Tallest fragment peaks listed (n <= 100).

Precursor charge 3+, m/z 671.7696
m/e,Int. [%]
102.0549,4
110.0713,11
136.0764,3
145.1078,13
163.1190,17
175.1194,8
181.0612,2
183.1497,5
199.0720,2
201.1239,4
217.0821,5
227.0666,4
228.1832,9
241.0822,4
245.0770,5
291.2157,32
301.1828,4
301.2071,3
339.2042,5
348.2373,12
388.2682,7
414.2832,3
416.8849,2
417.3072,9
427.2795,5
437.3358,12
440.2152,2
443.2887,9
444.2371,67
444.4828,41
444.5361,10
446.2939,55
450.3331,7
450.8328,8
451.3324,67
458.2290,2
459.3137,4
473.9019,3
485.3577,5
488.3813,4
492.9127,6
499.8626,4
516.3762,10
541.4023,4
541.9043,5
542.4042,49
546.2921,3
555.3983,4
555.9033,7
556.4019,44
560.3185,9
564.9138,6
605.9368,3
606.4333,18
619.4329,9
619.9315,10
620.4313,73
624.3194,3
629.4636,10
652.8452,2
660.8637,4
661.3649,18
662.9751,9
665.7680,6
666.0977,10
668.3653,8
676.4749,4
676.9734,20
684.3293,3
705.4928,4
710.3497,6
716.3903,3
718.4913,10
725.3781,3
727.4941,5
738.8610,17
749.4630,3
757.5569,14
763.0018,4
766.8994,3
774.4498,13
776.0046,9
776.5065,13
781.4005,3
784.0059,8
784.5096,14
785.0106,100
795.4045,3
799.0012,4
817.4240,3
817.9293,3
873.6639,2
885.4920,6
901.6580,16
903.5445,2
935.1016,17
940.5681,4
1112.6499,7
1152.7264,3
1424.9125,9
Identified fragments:
199.0720 internal TD-H2O
217.0821 internal TD
291.2157 y1
339.2042 internal PIQ
348.2373 y2
417.3072 b1
427.2795 y3-H2O
451.3324 b4^2+
458.2290 internal QLTD
485.3577 internal VLK[iTRAQ4plex]
488.3813 a2
499.8626 b5^2+
516.3762 b2
556.4019 b6^2+
560.3185 y4
620.4313 b7^2+
629.4636 b3
661.3649 y5
665.7680 precursor-H2O^3+
666.0977 precursor-NH3^3+
668.3653 internal PIQLTD
676.9734 b8^2+
718.4913 b9-H2O^2+
727.4941 b9^2+
749.4630 y11^2+
774.4498 y6
776.0046 b10-H2O^2+
776.5065 b10-H2O^2+ isotope
785.0106 b10^2+
799.0012 y12^2+
873.6639 a4
901.6580 b4
1112.6499 y9
Assignment: [iTRAQ4plex]-K[iTRAQ4plex]VLK[iTRAQ4plex]PIQLTDPGK[iTRAQ4plex]
Confidence in the match: confident
Molecular formula: C82[13C]12H165N21[15N]4O22 | Share of listed intensity explained: 47% | Cleavages seen: 12 of 12 | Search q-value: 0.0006 | Organism: Homo sapiens | Precursor neutral mass: 2012.287 Da

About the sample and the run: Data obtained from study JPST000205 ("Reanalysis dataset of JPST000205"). The sample was sourced from Homo sapiens. Experimental condition: strain: HCT116; material: cells; health: colorectal cancer; itraq mix: metastatic clone (116, 117) vs non-metastatic parent clone (114, 115). Digest: trypsin. Run on LTQ Orbitrap Velos.